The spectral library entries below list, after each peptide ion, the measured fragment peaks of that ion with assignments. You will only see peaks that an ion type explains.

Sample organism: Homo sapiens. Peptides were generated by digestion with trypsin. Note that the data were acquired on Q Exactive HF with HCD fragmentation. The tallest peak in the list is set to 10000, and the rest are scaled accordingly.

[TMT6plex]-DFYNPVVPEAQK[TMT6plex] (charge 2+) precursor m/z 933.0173
136.08; 589 [immonium Y]
169.13; 652 [internal PV-28]
197.13; 1039 [internal PV]
199.11; 370 [internal PE-28]
212.10; 379 [internal NP]
227.10; 721 [internal PE]
230.17; 7783 [whole tag]
278.11; 285 [internal YN]
298.14; 741 [internal PEA]
311.17; 586 [internal NPV]
345.20; 6875 [b1]
376.28; 3342 [y1]
426.20; 488 [internal PEAQ]
464.27; 3420 [a2]
486.32; 259 [y2-18]
487.31; 399 [y2-17]
492.27; 5259 [b2]
504.33; 1688 [y2]
575.37; 3069 [y3]
627.33; 2866 [a3]
655.33; 4219 [b3]
704.41; 571 [y4]
741.38; 1985 [a4]
752.34; 413 [b4-17]
769.37; 7964 [b4]
783.46; 315 [y5-18]
801.47; 10000 [y5]
866.42; 2864 [b5]
900.53; 1777 [y6]
937.50; 1616 [a6]
948.47; 603 [b6-17]
965.49; 2495 [b6]
1036.57; 495 [a7]
1064.56; 951 [b7]
1096.66; 1709 [y8]
Estimated probability: 0.99